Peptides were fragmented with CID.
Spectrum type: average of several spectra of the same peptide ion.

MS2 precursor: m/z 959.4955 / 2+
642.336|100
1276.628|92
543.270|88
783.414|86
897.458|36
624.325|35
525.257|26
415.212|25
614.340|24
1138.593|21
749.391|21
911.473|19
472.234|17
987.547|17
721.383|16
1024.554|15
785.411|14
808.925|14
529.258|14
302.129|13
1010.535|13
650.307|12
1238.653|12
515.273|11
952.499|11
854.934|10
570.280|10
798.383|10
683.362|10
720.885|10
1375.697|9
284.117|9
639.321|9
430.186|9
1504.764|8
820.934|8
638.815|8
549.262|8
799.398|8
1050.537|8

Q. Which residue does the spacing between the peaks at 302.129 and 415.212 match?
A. With a residue mass of 113.084, leucine or isoleucine (L/I) matches the gap of 113.083.

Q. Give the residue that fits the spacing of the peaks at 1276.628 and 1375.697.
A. The separation is 99.069, consistent with valine (V) at residue mass 99.068.

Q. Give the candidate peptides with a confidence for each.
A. DSVIGAVPESTLVTC[+57.0215]IEK [99%]

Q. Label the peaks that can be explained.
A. 549.26 y4; 650.31 y5; 1050.54 y9; 1276.63 y11; 638.82 y11^2+; 1375.70 y12; 808.93 y15^2+; 302.13 b3; 415.21 b4; 472.23 b5; 543.27 b6; 642.34 b7; 284.12 b3-H2O; 525.26 b6-H2O; 624.33 b7-H2O; 721.38 b8-H2O; 515.27 a6; 614.34 a7; 639.32 y11^2+ iso1